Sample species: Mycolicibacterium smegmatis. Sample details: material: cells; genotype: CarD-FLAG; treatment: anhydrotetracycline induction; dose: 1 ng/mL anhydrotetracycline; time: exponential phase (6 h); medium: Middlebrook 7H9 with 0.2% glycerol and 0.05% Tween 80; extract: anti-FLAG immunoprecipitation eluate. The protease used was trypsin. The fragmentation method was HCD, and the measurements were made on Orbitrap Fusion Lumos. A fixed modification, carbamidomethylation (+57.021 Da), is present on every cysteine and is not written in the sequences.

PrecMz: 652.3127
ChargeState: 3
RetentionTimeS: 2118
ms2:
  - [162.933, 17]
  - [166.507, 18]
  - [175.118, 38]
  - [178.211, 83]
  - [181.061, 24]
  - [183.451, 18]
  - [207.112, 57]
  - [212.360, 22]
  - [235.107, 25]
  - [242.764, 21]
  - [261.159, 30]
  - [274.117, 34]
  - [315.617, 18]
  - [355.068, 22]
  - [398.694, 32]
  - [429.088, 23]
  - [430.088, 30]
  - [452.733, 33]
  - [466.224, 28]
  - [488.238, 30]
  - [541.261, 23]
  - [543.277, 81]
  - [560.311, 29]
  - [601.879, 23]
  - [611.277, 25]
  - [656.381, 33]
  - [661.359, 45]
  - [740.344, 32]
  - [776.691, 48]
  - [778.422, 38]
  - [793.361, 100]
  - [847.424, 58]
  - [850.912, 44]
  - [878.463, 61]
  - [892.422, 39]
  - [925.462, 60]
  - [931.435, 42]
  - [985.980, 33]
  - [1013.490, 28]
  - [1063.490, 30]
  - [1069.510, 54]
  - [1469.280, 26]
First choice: DGRFGPYVTDGETNASLR - 0.90
Formula: C83H127N25O30
Monoisotopic mass: 1953.9181 Da
Cleavages seen: 7 of 17
Measured neutral mass: 1953.916 Da
Order not fixed by the main ion series: D1-F4, G5-Y7, T9-D10, G11-E12, N14-L17
Explained peaks:
175.118  y1
488.238  b9-H2O²⁺
543.277  y5-NH3
560.311  y5
661.359  y6
740.344  y14²⁺
793.361  b7
847.424  y8
892.422  b8
1063.490  y10